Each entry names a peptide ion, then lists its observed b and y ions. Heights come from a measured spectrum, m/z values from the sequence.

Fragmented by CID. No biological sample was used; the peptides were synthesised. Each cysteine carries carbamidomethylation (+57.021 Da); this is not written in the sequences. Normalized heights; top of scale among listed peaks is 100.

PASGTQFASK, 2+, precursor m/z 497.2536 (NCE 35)
896.447(24) y9
847.394(4) b9
825.410(100) y8
760.362(4) b8
738.378(17) y7
689.325(3) b7
681.357(8) y6
580.309(6) y5
542.257(3) b6
452.250(8) y4
448.727(4) y9^2
414.198(3) b5
413.209(1) y8^2
313.151(1) b4
305.182(4) y3
256.129(6) b3
234.145(6) y2
169.097(16) b2
147.113(2) y1

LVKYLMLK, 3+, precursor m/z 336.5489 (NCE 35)
667.385(9) y5
617.402(3) b5
504.321(6) y4
447.778(86) y7^2
431.267(1) b7^2
398.243(100) y6^2
391.237(32) y3
374.725(5) b6^2
309.205(10) b5^2
260.197(14) y2
252.664(4) y4^2
213.160(11) b2
196.122(3) y3^2
171.131(3) b3^2
147.113(5) y1
130.602(4) y2^2

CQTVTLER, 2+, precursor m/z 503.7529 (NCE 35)
846.468(2) y7
832.387(4) b7
718.409(100) y6
703.344(2) b6
617.362(31) y5
590.260(3) b5
518.293(73) y4
489.213(17) b4
423.738(2) y7^2
417.246(14) y3
390.144(17) b3
359.708(1) y6^2
304.162(9) y2
289.096(37) b2
175.119(8) y1

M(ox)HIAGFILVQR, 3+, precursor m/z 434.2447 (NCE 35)
899.481(5) b8
786.397(38) b7
673.313(30) b6
628.414(4) y5
563.807(11) b10^2
515.330(70) y4
499.778(40) b9^2
469.223(1) b4
450.244(51) b8^2
416.756(14) y7^2
402.246(96) y3
398.186(3) b3
393.702(100) b7^2
388.245(2) y6^2
337.160(8) b6^2
314.711(18) y5^2
303.178(28) y2
285.102(2) b2
258.169(41) y4^2
201.627(7) y3^2
199.596(1) b3^2
175.119(5) y1

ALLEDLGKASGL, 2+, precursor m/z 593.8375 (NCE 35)
1055.573(21) b11
1002.547(22) y10
998.552(48) b10
911.520(28) b9
889.463(39) y9
840.483(26) b8
760.420(45) y8
712.388(17) b7
655.366(54) b6
645.393(22) y7
558.319(10) y11^2
542.282(19) b5
532.309(100) y6
528.290(83) b11^2
501.777(67) y10^2
499.779(8) b10^2
475.287(22) y5
456.263(3) b9^2
445.235(2) y9^2
427.255(17) b4
420.745(2) b8^2
347.193(12) y4
298.213(15) b3
276.155(10) y3
189.123(14) y2
185.128(9) b2

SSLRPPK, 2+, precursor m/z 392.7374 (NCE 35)
697.436(10) y6
638.362(18) b6
610.404(100) y5
541.309(12) b5
497.319(63) y4
444.257(84) b4
349.221(36) y6^2
341.218(76) y3
319.685(33) b6^2
305.705(39) y5^2
288.155(4) b3
271.158(57) b5^2
249.163(2) y4^2
244.166(9) y2
175.071(38) b2
147.113(31) y1